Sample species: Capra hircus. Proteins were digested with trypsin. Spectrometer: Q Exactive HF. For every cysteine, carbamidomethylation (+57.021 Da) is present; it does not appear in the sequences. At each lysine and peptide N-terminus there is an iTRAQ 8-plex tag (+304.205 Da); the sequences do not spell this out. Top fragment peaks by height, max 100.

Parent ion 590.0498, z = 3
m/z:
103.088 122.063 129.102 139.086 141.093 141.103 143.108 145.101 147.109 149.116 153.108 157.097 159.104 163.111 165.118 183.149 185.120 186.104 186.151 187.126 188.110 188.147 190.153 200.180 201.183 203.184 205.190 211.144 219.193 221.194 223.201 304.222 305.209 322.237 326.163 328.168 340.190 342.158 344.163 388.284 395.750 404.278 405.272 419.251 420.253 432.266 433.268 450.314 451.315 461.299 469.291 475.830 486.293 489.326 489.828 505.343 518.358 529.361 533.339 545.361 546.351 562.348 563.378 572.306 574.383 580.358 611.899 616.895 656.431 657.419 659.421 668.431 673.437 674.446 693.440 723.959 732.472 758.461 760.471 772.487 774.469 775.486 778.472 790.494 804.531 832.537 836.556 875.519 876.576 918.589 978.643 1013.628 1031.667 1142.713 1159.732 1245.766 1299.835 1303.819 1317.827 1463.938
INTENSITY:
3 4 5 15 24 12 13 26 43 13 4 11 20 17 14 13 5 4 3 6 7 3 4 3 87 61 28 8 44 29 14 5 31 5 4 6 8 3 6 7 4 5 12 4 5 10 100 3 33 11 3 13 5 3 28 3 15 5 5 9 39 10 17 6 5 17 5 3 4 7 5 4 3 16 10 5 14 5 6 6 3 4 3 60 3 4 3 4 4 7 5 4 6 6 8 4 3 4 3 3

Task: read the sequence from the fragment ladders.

Precursor m/z 590.0498, charge 3+, neutral mass 1767.128 Da.

y ions read from the C-terminal end; the starting point is water plus a proton (19.018):
y1 451.315: +432.297 = K(+304.21)
y2 580.358: +129.043 = E
y3 693.440: +113.082 = L/I
y4 790.494: +97.054 = P
Whole peptide (MH+) minus the last y ion: 977.64 = an unresolved gap

b ladder (N-terminus first), start = proton (1.007):
b1 433.268: +432.261 = Q with the terminal +304.21
b2 546.351: +113.083 = L/I
b3 978.643: +432.292 = K(+304.21)
b(n) 1317.827: +339.184 = an unresolved gap
Subtract the last b ion from the whole peptide (MH+, less water): 432.30 = K(+304.21)

The peptide comes out as QLKPLEK, calculated mass 1767.139 Da. The steps do not tell L from I, so the letters chosen there are not shown by the ladders.

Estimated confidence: 0.99
Peak annotations:
433.27	b1+
790.49	y4+
546.35	b2+
451.32	y1+
305.21	tag ion
489.83	b3++
580.36	y2+
518.36	a2+
405.27	a1+
693.44	y3+
562.35	y2-H2O+
772.49	y4-H2O+
978.64	b3+
611.90	y5++
659.42	b6++
395.75	y4++
1317.83	b6+